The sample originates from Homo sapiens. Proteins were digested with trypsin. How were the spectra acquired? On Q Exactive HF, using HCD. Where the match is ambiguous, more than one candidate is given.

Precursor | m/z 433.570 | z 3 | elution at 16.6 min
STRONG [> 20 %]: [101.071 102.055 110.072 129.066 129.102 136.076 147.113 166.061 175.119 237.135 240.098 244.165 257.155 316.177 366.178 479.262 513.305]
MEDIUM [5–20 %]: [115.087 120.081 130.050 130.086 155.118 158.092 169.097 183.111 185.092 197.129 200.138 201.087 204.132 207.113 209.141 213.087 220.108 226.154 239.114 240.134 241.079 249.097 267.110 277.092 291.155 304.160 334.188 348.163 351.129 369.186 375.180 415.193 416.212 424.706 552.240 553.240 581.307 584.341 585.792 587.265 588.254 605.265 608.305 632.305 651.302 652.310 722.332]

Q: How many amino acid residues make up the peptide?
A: Length: 12 residues.

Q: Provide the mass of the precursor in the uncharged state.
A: Computed: 1297.688 Da. Method: (m/z − 1.00728) × 3.

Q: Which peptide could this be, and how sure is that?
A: KAEEEKAPATPK
Estimated probability: 99%

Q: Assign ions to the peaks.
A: {"immonium E": 102.055, "y1-H2O": 129.102, "y1-NH3": 130.086, "y1": 147.113, "b2-NH3": 183.111, "b2": 200.138, "y2-H2O": 226.154, "y2": 244.165, "y5++": 257.155, "y5": 513.305, "y6": 584.341, "b5": 587.265}

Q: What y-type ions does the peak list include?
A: y1, y2, y5 and y6.

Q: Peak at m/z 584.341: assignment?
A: m/z 584.341 is identified as y6, representing the last 6 residues (APATPK), charge 1+.